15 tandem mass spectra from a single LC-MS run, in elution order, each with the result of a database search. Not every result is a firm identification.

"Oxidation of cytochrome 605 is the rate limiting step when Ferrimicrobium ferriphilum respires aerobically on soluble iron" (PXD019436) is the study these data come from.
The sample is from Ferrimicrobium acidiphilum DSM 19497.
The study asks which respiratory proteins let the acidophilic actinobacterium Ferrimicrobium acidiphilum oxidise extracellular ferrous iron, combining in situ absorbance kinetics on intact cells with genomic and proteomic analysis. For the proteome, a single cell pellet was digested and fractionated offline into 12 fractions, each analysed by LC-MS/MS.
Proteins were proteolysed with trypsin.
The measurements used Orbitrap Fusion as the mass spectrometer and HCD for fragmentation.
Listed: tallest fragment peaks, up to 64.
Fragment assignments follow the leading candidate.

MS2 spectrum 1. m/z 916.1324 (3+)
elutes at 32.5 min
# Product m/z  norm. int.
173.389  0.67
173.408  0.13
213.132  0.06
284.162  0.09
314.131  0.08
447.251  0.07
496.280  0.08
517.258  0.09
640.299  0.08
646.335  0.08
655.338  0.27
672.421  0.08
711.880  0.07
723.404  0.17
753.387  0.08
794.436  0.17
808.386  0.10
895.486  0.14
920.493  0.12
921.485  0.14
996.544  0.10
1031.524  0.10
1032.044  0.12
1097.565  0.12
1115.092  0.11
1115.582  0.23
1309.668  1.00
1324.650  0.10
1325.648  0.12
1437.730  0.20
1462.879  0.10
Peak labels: 496.280 = y4; 723.404 = y7 +GAV; 794.436 = y8 +A; 895.486 = y9 +T; 996.544 = y10 +T; 1097.565 = y11 +T; 1309.668 = y13 +PD; 655.338 = y13^2; 711.880 = y14^2 +L; 1031.524 = y21^2; 1115.582 = y23^2 +PA; 517.258 = b5; 1324.650 = b14; 1437.730 = b15 +L; 646.335 = y13-H2O^2; 284.162 = b3-H2O; 1325.648 = b14 isotope
Sequence: TSLSQPAPSPTAAN(deam)LPDTTTAGAVSVYK (75%)

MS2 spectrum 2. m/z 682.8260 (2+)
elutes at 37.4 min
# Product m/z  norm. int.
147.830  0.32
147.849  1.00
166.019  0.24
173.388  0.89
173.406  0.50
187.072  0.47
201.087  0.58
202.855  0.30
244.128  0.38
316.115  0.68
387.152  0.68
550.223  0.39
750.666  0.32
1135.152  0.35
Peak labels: 187.072 = b2 +AD; 316.115 = b3 +E; 387.152 = b4 +A; 550.223 = b5 +Y
Sequence: ADEAYNLPGTSAR (30%)

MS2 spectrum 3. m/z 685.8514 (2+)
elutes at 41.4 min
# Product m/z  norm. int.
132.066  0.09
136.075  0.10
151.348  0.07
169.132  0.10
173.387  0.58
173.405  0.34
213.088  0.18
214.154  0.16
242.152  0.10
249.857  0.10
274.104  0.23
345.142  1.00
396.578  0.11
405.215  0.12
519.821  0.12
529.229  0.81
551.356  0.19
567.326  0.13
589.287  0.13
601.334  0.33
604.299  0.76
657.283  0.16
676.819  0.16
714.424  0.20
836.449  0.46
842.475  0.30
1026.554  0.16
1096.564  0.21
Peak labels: 345.142 = y3 +PDN; 529.229 = y5 +PS; 657.283 = y6 +Q; 242.152 = b2 +QL; 551.356 = b5 +PVI; 714.424 = b6 +Y; 842.475 = b7 +Q; 1026.554 = b9 +PS; 214.154 = a2; 213.088 = internal PD; 405.215 = internal IYQ; 601.334 = internal PVIYQ; 136.075 = imm(Y)
Sequence: QLPVIYQPSPDN (85%)
Intensity explained: 52%; Bonds covered: 5 of 11; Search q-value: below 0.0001; Peptide ends: one end was not made by the enzyme; Stretches of unproven order: Q1-L2, P3-I5, P8-S9, P10-N12

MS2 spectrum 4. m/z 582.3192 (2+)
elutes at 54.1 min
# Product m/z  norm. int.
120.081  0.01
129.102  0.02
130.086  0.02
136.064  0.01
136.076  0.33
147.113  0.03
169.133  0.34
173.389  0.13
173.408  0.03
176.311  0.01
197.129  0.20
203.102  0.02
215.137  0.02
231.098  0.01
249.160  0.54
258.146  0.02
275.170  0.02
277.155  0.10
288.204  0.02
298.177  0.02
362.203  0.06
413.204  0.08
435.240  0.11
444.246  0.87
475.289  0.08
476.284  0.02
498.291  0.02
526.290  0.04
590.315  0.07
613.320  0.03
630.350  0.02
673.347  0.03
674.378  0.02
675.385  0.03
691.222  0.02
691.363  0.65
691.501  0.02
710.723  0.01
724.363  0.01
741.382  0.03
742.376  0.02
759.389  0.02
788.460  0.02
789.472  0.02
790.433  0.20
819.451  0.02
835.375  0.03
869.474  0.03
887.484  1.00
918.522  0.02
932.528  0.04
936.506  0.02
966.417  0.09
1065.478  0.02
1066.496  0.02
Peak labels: 147.113 = y1 +K; 275.170 = y2 +Q; 362.203 = y3 +S; 475.289 = y4 +L; 590.315 = y5 +D; 691.363 = y6 +T; 790.433 = y7 +V; 887.484 = y8 +P; 444.246 = y8^2; 277.155 = b2 +YL; 129.102 = y1-H2O; 130.086 = y1-NH3; 258.146 = y2-NH3; 673.347 = y6-H2O; 869.474 = y8-H2O; 435.240 = y8-H2O^2; 249.160 = a2; 169.133 = internal PV-CO; 197.129 = internal PV; 298.177 = internal PVT; 413.204 = internal PVTD; 526.290 = internal PVTDL; 613.320 = internal PVTDLS; 136.076 = imm(Y)
Sequence: YLPVTDLSQK (99%)
Intensity explained: 86%; Bonds covered: 8 of 9; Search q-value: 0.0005; Peptide ends: one end was not made by the enzyme; Stretches of unproven order: Y1-L2

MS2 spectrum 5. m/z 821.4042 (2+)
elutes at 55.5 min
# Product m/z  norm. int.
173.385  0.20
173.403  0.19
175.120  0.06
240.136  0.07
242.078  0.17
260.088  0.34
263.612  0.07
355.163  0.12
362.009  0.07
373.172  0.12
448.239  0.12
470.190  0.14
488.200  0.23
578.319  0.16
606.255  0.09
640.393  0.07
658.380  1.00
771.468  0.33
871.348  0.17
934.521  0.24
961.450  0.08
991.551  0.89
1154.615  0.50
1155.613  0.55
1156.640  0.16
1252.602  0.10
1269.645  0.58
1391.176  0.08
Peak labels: 448.239 = y4; 658.380 = y6 +PL; 771.468 = y7 +L; 934.521 = y8 +Y; 991.551 = y9 +G; 1154.615 = y10 +Y; 1269.645 = y11 +D; 260.088 = b3 +N(deam)GS; 373.172 = b4 +L; 488.200 = b5 +D; 871.348 = b8 +YGY; 1252.602 = y11-NH3; 242.078 = b3-H2O; 355.163 = b4-H2O; 470.190 = b5-H2O; 1155.613 = y10 isotope
Sequence: N(deam)GSLDYGYLPLSDVK (98%)
Intensity explained: 81%; Bonds covered: 8 of 14; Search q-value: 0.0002; Stretches of unproven order: N1-S3, P10-L11, S12-K15

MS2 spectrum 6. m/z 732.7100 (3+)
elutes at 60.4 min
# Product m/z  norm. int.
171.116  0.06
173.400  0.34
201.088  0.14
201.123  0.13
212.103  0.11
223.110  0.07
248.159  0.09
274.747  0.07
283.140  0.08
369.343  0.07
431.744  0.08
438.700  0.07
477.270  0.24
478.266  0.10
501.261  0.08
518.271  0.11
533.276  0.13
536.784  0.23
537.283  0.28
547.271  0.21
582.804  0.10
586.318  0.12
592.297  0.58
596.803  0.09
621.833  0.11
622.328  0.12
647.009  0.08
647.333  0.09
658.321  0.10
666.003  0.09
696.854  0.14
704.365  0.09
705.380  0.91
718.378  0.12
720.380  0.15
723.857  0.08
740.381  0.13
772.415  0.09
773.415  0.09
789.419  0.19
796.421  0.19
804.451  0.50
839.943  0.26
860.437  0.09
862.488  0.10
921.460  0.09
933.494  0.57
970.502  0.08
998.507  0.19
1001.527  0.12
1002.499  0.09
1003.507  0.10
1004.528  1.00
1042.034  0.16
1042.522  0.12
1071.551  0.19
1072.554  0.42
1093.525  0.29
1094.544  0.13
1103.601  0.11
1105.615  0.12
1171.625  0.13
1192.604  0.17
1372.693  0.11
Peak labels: -
Sequence: none found

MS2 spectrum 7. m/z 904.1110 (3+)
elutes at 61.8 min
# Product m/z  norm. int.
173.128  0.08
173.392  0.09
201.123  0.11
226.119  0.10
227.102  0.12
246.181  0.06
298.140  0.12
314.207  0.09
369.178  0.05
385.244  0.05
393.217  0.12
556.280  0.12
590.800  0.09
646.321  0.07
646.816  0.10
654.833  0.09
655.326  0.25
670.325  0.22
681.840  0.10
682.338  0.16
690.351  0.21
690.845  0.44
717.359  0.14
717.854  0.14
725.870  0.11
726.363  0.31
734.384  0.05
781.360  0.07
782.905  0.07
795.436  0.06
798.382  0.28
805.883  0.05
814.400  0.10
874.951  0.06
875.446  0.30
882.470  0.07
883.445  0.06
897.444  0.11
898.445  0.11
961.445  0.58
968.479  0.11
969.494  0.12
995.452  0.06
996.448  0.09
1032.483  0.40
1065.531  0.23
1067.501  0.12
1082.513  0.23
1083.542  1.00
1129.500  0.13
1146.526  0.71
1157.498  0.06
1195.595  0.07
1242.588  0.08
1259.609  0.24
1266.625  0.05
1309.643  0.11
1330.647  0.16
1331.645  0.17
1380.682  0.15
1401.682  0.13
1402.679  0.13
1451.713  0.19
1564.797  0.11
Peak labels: -
Sequence: no peptide assigned

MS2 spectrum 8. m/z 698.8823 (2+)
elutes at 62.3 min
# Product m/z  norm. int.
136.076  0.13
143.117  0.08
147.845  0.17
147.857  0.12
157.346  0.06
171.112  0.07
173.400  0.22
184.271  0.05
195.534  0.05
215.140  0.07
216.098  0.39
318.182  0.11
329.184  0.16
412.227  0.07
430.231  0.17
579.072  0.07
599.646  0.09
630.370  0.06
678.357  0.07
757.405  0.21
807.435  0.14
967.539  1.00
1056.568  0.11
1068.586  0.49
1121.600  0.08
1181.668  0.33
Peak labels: 757.405 = y6; 967.539 = y8 +PL; 1068.586 = y9 +T; 1181.668 = y10 +I; 216.098 = b2 +SQ; 329.184 = b3 +I; 430.231 = b4 +T; 215.140 = internal IT
Sequence: SQITPLPIAWDR (85%)
Intensity explained: 62%; Bonds covered: 4 of 11; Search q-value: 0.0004; Peptide ends: one end was not made by the enzyme; Stretches of unproven order: S1-Q2, P5-L6, P7-R12

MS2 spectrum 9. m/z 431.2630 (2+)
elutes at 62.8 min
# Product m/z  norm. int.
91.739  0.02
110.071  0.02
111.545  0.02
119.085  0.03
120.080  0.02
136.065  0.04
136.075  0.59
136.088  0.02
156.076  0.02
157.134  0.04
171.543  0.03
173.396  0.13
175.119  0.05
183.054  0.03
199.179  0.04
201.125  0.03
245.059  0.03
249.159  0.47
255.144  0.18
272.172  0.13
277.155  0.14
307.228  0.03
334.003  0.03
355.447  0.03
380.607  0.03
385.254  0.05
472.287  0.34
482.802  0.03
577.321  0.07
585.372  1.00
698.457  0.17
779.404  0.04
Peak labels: 175.119 = y1 +R; 272.172 = y2 +P; 385.254 = y3 +L; 472.287 = y4 +S; 585.372 = y5 +L; 698.457 = y6 +L; 277.155 = b2 +YL; 255.144 = y2-NH3; 249.159 = a2; 201.125 = internal LS; 136.075 = imm(Y)
Sequence: YLLSLPR (99%)
Intensity explained: 81%; Bonds covered: 6 of 6; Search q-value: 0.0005; Peptide ends: one end was not made by the enzyme; Stretches of unproven order: none

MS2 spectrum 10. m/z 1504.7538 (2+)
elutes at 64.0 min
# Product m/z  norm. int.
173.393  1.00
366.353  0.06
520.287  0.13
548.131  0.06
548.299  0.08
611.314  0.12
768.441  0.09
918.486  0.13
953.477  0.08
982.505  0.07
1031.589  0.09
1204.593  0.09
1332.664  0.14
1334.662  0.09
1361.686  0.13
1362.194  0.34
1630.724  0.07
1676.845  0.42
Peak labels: 918.486 = y9; 1676.845 = y16; 1361.686 = y26^2; 611.314 = b7; 1204.593 = b12; 1332.664 = b13 +Q; 982.505 = b10-H2O; 1362.194 = y26^2 isotope
Sequence: ATNPGAVLEFGFQPNDTAFLGQ(deam)LQSSGIK (30%) / ATNPGAVLEFGFQPNDTAFLGQLQ(deam)SSGIK (25%)
The fragments leave the site open.

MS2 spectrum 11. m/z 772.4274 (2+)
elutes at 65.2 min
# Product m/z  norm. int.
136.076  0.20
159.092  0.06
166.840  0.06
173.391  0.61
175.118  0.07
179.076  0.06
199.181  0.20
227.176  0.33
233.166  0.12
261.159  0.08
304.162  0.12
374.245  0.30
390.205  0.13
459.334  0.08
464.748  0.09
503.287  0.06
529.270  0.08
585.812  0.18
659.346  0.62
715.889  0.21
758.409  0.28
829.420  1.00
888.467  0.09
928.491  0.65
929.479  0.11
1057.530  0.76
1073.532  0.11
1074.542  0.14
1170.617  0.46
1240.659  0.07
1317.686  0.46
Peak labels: 175.118 = y1 +R; 304.162 = y2 +Q(deam); 829.420 = y7; 928.491 = y8 +V; 464.748 = y8^2; 1057.530 = y9 +E; 529.270 = y9^2; 1170.617 = y10 +I; 585.812 = y10^2; 1317.686 = y11 +F; 659.346 = y11^2; 715.889 = y12^2 +L; 227.176 = b2 +IL; 374.245 = b3 +F; 199.181 = a2; 233.166 = internal LF-CO; 261.159 = internal LF; 390.205 = internal FIE; 503.287 = internal LFIE
Sequence: ILFIEVGPNKEQ(deam)R (90%) / ILFIEVGPN(deam)KEQR (5%)
The fragments leave the site open.
Intensity explained: 76%; Bonds covered: 8 of 12; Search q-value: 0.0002; Stretches of unproven order: G7-E11

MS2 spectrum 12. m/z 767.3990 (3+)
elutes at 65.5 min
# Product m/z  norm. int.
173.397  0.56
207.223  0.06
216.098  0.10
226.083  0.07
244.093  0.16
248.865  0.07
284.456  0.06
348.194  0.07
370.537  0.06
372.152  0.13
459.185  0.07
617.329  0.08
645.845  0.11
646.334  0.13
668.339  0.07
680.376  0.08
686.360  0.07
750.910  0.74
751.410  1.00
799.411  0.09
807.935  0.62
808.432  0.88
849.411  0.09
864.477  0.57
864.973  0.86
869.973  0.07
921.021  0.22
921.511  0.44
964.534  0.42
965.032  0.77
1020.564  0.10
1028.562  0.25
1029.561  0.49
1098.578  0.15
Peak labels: 646.334 = y11^2; 751.410 = y13^2 +PI; 808.432 = y14^2 +N; 864.973 = y15^2 +L; 921.511 = y16^2 +L; 965.032 = y17^2 +S; 244.093 = b2 +NE; 372.152 = b3 +Q; 459.185 = b4 +S; 799.411 = y14-H2O^2; 1020.564 = y18-NH3^2; 226.083 = b2-H2O; 668.339 = b6-NH3; 216.098 = a2
Sequence: NEQSLLNPIGIN(deam)C(cam)IRPFGTR (35%) / NEQSLLN(deam)PIGINC(cam)IRPFGTR (20%) / NEQSLLNPIGINC(cam)IRPFGTR picked at isotope +1 (20%)

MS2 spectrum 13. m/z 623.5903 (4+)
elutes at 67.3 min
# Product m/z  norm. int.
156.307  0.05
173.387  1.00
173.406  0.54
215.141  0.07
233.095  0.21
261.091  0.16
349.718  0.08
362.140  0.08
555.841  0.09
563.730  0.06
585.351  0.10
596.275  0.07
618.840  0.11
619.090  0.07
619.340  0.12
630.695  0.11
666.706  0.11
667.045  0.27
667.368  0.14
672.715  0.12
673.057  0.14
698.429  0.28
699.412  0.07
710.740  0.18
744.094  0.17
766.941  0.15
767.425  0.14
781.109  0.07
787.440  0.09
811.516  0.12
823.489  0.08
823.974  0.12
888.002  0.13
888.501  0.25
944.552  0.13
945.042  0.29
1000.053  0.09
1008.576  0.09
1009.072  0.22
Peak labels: 585.351 = y5; 698.429 = y6 +L; 349.718 = y6^2; 811.516 = y7 +I; 555.841 = y10^2 +GEL; 766.941 = y14^2; 823.489 = y15^2 +I; 888.002 = y16^2 +E; 944.552 = y17^2 +L; 1008.576 = y18^2 +Q; 672.715 = y18^3; 744.094 = y20^3 +TL; 261.091 = b2 +ME; 362.140 = b3 +T; 1000.053 = y18-NH3^2; 233.095 = a2; 618.840 = precursor-H2O^4; 619.090 = precursor-NH3^4; 619.340 = precursor-NH3^4 isotope; 888.501 = y16^2 isotope; 1009.072 = y18^2 isotope
Sequence: METLQLEIHDGIGELILNRPAK picked at isotope +1 (99%)
Intensity explained: 45%; Bonds covered: 11 of 21; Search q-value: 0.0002; Stretches of unproven order: M1-E2, H9-I12, G13-L15, N18-K22

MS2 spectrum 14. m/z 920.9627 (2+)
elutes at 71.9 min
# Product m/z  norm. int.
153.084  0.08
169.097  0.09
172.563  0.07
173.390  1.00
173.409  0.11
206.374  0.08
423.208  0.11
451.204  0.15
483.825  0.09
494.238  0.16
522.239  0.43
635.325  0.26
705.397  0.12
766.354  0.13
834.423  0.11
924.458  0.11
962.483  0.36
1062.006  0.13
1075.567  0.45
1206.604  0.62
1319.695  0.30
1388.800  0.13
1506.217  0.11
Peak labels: 962.483 = y8; 1075.567 = y9 +I; 1206.604 = y10 +M; 1319.695 = y11 +L; 451.204 = b4; 522.239 = b5 +A; 635.325 = b6 +L; 423.208 = a4; 169.097 = internal PA
Sequence: C(pyrocam)PLPALMIEELTSIDR (35%)

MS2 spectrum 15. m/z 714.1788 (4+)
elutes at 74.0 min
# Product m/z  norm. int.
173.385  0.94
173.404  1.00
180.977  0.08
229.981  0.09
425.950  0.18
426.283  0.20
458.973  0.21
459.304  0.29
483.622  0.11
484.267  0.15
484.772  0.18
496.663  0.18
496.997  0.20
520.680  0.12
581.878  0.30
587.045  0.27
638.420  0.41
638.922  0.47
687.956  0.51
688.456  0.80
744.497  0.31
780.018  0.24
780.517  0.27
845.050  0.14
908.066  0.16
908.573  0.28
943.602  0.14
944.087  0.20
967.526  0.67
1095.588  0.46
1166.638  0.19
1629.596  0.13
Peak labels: 967.526 = y9; 484.267 = y9^2; 1095.588 = y11 +GA; 1166.638 = y12 +A; 581.878 = b11^2; 638.420 = b12^2 +L; 425.950 = b12^3; 687.956 = b13^2 +V; 458.973 = b13^3; 744.497 = b14^2 +L; 496.663 = b14^3; 780.018 = b15^2 +A; 908.066 = b18^2 +QAG; 943.602 = b19^2 +A; 426.283 = b12^3 isotope; 459.304 = b13^3 isotope; 484.772 = y9^2 isotope; 496.997 = b14^3 isotope; 638.922 = b12^2 isotope; 688.456 = b13^2 isotope; 780.517 = b15^2 isotope; 908.573 = b18^2 isotope
Sequence: RRPAVATLLAILVLAQAGAPFTSGFIAK picked at isotope +1 (90%)
Intensity explained: 69%; Bonds covered: 9 of 27; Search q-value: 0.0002; Stretches of unproven order: R1-I11, P20-K28